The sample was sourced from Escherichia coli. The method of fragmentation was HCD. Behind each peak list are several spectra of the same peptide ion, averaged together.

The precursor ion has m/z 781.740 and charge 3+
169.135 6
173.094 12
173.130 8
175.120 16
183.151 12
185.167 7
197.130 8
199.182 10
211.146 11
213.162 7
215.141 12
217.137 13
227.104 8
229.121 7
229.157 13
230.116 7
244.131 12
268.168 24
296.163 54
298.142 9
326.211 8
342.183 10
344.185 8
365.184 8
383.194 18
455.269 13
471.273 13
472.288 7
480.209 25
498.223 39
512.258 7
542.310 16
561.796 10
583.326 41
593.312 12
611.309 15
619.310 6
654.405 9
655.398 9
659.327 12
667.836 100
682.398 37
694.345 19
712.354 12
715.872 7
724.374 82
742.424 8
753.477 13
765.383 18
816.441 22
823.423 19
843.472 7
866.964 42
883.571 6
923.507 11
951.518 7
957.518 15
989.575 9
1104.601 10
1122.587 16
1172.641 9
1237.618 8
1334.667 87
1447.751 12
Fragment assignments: {"y1": 175.120, "y5": 593.312, "y7": 823.423, "y8": 951.518, "y10": 1122.587, "y10++": 561.796, "y11": 1237.618, "y11++": 619.310, "y12": 1334.667, "y12++": 667.836, "y13": 1447.751, "y15++": 816.441, "y16++": 866.964, "y17++": 923.507, "b3": 296.163, "b4": 383.194, "b5": 498.223, "b6": 611.309, "b7": 712.354, "y12-NH3++": 659.327, "y13-NH3++": 715.872, "b4-H2O": 365.184, "b5-H2O": 480.209, "b7-H2O": 694.345, "b8-H2O": 765.383, "a3": 268.168, "internal TA": 173.094, "internal LP-CO": 183.151, "internal IT-H2O": 197.130, "internal LP": 211.146, "internal IT": 215.141, "internal DI": 229.121, "internal PDGNK": 512.258}
Peptide call: Q[Gln->pyro-Glu]ALSDITAILPDGNKVMMSSLR, probability 99%
Modified residues: cyclisation to pyroglutamate on Q1
Molecular formula: C100H171N27O33S2
Theoretical neutral mass: 2342.1974 Da
Matched intensity: 62%
From protein: Maltose/maltodextrin transport system permease protein MalF (malF, P02916)
Position in protein: 181-202